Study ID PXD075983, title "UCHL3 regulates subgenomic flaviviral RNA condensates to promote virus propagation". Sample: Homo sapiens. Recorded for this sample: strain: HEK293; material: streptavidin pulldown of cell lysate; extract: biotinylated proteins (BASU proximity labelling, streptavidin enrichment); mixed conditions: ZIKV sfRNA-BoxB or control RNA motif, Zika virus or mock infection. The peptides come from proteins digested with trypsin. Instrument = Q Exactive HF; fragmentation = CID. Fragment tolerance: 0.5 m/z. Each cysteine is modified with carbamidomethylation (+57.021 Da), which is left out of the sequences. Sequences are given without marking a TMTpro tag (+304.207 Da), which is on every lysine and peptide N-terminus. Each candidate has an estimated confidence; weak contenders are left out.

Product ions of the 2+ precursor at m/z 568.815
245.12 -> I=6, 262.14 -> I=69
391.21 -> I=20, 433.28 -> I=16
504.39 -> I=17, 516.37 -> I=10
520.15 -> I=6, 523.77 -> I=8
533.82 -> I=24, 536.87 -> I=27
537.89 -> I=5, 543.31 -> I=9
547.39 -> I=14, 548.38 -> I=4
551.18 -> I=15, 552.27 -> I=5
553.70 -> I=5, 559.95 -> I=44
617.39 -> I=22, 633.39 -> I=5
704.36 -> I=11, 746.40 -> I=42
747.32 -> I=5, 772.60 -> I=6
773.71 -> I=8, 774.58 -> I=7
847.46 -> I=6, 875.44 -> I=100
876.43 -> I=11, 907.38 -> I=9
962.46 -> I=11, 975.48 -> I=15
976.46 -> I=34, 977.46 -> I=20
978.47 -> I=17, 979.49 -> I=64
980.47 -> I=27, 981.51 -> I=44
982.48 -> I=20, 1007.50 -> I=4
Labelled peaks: 245.12 [y2-NH3] | 262.14 [y2] | 391.21 [y3] | 433.28 [b1] | 504.39 [b2] | 520.15 [y4] | 559.95 [precursor-H2O 2+] | 617.39 [b3] | 633.39 [y5] | 704.36 [y6] | 746.40 [b4] | 747.32 [b4 isotope] | 847.46 [a5] | 875.44 [b5] | 876.43 [b5 isotope] | 962.46 [b6]
Best hit: QAIEESR
Posterior probability: 90%
Also possible: QALEESR (5%)
These differ only by I and L, which have the same mass.
Molecular formula: C41[13C]7H82N12[15N]2O17; Calculated monoisotopic mass: 1135.6158 Da; Matched intensity: 49%; Cleavages seen: 6 of 6